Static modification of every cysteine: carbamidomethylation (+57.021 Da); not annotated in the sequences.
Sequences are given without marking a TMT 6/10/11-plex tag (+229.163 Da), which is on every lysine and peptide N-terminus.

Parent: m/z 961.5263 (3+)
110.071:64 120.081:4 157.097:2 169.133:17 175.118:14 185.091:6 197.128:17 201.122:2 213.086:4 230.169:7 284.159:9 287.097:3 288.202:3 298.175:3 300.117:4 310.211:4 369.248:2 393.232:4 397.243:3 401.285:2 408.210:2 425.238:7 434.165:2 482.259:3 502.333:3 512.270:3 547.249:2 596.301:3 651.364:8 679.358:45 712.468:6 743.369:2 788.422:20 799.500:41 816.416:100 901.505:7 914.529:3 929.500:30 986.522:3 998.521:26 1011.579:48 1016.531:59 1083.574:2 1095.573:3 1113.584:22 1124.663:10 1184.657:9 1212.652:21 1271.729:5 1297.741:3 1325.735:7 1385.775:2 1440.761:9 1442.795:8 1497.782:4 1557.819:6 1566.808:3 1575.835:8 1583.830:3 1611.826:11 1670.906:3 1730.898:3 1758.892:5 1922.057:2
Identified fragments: 175.118: y(1) | 288.202: y(2) | 401.285: y(3) | 502.333: y(4) | 712.468: y(6) | 799.500: y(7) | 914.529: y(8) | 1011.579: y(9) | 1124.663: y(10) | 1271.729: y(11) | 1385.775: y(12) | 1442.795: y(13) | 1557.819: y(14) | 1670.906: y(15) | 393.232: b(1) | 679.358: b(5) | 816.416: b(6) | 929.500: b(7) | 1016.531: b(8) | 1113.584: b(9) | 1212.652: b(10) | 1325.735: b(11) | 1440.761: b(12) | 1497.782: b(13) | 1611.826: b(14) | 1758.892: b(15) | 998.521: b(8)-H2O | 1095.573: b(9)-H2O | 651.364: a(5) | 788.422: a(6) | 901.505: a(7) | 1184.657: a(10) | 1297.741: a(11) | 1583.830: a(14) | 1730.898: a(15) | 157.097: int(SP-CO) | 169.133: int(PV-CO) | 185.091: int(SP) | 197.128: int(PV) | 201.122: int(IS) | 213.086: int(PD) | 284.159: int(SPV) | 287.097: int(DGN) | 298.175: int(ISP) | 300.117: int(PDS) | 310.211: int(PVI) | 397.243: int(ISPV) | 425.238: int(PVID) | 434.165: int(DGNF) | 482.259: int(PVIDG) | 596.301: int(PVIDGN) | 110.071: immonium H | 120.081: immonium F | 230.169: tag ion
Top candidate: YTGGAHISPVIDGNFLPDSPITLLR
Estimated probability: 99%
PTMs: only the fixed ones | Calculated monoisotopic mass: 2881.5541 Da | Share of listed intensity explained: 96% | Backbone bonds with an ion: 20 of 24 | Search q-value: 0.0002 | Source protein: Carboxylic ester hydrolase (NEMVEDRAFT_v1g31599, A7RN07) | Protein positions: 267-291 | Measured neutral mass: 2881.557 Da

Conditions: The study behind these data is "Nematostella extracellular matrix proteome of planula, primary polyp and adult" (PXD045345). The sample comes from Nematostella vectensis. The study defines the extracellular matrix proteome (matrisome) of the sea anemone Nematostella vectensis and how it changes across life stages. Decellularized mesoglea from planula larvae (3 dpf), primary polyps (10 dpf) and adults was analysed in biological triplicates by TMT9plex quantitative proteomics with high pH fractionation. Conditions of this sample: material: decellularized mesoglea (extracellular matrix). Proteolytic enzyme: trypsin. Analysis was carried out on Q Exactive.